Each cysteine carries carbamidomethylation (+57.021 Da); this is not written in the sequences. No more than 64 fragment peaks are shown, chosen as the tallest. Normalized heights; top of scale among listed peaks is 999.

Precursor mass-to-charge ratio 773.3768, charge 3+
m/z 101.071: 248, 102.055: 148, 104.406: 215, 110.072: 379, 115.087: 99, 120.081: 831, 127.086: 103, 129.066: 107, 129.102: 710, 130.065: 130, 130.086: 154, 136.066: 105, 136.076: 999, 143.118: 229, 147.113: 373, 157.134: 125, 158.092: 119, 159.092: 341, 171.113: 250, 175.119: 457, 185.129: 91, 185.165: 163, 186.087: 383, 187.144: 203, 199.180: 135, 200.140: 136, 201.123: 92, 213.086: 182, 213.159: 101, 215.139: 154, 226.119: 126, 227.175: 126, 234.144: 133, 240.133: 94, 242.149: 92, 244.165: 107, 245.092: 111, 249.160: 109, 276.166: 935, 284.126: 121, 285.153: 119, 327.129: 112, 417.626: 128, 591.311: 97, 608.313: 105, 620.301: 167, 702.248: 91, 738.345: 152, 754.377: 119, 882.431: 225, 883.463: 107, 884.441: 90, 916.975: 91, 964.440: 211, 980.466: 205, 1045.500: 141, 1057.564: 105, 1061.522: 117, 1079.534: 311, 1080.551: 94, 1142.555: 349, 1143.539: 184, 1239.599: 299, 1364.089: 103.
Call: DKPAPDNLEVPPYQYLSDTR (90%)
Precursor mass error: -6.1 ppm
Intensity explained: 41%
Backbone bonds with an ion: 10 of 19
Protein match: Ubiquinol-cytochrome c reductase iron-sulfur subunit (petA, A0ABR4RLA9)
Protein positions: 183-202
Organism: Bordetella bronchiseptica
Peak labels:
Q immonium 101.071
E immonium 102.055
Y immonium 136.076
y1-17 158.092
y1 175.119
b2-18 226.119
y2 276.166
internal APD 284.126
internal PDN 327.129
y5 591.311
y10^2+ 620.301
b7 738.345
y6 754.377
y7 882.431
b9 980.466
y8 1045.500
b10-18 1061.522
b10 1079.534
y9 1142.555
y10 1239.599

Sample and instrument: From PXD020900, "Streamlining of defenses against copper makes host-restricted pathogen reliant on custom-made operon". Species sampled: Bordetella bronchiseptica. Experimental condition: material: cells; medium: Stainer-Scholte medium. The protein sample was treated with trypsin for digestion. Mass spectrometer used: Q Exactive.